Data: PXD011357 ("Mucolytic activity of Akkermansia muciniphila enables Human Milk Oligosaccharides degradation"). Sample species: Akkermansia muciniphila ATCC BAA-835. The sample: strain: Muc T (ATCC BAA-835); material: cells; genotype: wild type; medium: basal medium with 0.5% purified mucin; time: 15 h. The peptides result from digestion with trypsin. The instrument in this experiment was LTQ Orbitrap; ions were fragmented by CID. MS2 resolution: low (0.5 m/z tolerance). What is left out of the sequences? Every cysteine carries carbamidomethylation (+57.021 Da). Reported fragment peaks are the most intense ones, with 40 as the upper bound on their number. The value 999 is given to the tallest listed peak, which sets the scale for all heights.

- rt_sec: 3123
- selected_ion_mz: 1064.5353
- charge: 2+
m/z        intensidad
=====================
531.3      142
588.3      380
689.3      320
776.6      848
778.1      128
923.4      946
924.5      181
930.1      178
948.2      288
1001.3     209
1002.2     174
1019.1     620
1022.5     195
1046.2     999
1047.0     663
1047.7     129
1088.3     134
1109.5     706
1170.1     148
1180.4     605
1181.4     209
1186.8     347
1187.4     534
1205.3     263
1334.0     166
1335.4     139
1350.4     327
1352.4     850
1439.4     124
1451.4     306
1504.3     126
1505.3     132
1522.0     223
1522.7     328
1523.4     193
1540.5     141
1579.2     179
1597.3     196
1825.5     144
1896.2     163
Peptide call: NYQSLATGLASVFSTGPMAGR
Estimated probability: 99%
Modifications: none
Matched intensity: 64%
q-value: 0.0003
Observed mass: 2127.056 Da
Fragment assignments:
531.3 y5
588.3 y6
689.3 y7
778.1 b7
923.4 y9
924.5 y9 13C
948.2 b9
1001.3 b10-H2O
1019.1 b10
1022.5 y10
1088.3 b11-H2O
1109.5 y11
1180.4 y12
1181.4 y12 13C
1187.4 b12-H2O
1205.3 b12
1335.4 b13-NH3
1350.4 y14
1352.4 b13
1439.4 b14
1451.4 y15
1522.7 y16
1523.4 b15-NH3
1540.5 b15
1825.5 b18